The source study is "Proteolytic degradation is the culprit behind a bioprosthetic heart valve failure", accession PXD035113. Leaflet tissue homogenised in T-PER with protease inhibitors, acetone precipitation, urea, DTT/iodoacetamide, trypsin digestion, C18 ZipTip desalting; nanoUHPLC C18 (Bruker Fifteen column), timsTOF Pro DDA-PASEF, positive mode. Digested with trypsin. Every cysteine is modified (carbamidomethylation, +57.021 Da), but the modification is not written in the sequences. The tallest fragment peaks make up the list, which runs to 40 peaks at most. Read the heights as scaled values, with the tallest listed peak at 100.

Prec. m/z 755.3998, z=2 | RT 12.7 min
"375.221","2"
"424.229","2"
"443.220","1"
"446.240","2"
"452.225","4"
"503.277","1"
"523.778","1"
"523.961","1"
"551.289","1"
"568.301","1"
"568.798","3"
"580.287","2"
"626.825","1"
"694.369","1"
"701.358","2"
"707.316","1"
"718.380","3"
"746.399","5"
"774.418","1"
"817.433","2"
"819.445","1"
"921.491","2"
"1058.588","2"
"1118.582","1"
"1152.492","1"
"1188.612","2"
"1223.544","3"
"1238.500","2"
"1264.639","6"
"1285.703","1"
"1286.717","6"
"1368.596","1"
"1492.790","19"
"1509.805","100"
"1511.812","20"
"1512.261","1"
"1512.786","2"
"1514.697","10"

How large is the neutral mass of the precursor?
1508.785 Da, calculated as (m/z − 1.00728) × 2.

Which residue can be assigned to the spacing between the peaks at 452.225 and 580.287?
The difference is 128.062, which corresponds to glutamine (Q), residue mass 128.059.

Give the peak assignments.
375.221 (y3) | 503.277 (y5) | 718.380 (y7) | 817.433 (y8) | 1058.588 (y10) | 1285.703 (y12) | 452.225 (b4) | 580.287 (b5) | 568.301 (b11^2+) | 1264.639 (b12) | 701.358 (y7-NH3) | 774.418 (b7-H2O) | 523.778 (b10-H2O^2+) | 424.229 (a4) | 746.399 (p-H2O^2+) | 1509.805 (p)

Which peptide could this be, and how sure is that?
HSQVQLVQSGAEVK, fairly high

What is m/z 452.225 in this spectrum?
Peak at m/z 452.225, assigned b4: the first 4 residues (HSQV), charge 1+.

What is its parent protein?
Immunoglobulin heavy variable 1-2 (IGHV1-2, P23083), residues 18 to 31 (not unique: other genes encoding it, 4).

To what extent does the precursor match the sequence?
The error is -6.4 ppm, given a calculated m/z of 755.4046.